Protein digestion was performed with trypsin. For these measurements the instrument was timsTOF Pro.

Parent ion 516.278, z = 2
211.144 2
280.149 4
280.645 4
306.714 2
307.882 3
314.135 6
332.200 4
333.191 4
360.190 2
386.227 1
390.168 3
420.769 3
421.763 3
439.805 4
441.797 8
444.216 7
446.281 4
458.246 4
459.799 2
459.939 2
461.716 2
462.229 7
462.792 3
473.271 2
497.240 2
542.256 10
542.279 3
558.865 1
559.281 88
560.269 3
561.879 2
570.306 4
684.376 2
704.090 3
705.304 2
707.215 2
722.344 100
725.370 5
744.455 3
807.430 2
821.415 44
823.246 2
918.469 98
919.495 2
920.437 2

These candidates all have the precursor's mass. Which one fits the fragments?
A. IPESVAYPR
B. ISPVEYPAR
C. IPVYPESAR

C, i.e. IPVYPESAR. Matched b and y ions stand at 3 for A, 1 for B and 9 for C.

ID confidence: 99%
Labelled peaks:
b(2): 211.144
y(5)++: 280.149
PES internal: 314.135
y(3): 333.191
PVY internal: 360.190
YPE internal: 390.168
y(4)-H2O: 444.216
y(4): 462.229
b(4): 473.271
y(5)-NH3: 542.256
y(5): 559.281
y(6): 722.344
y(7): 821.415
y(8): 918.469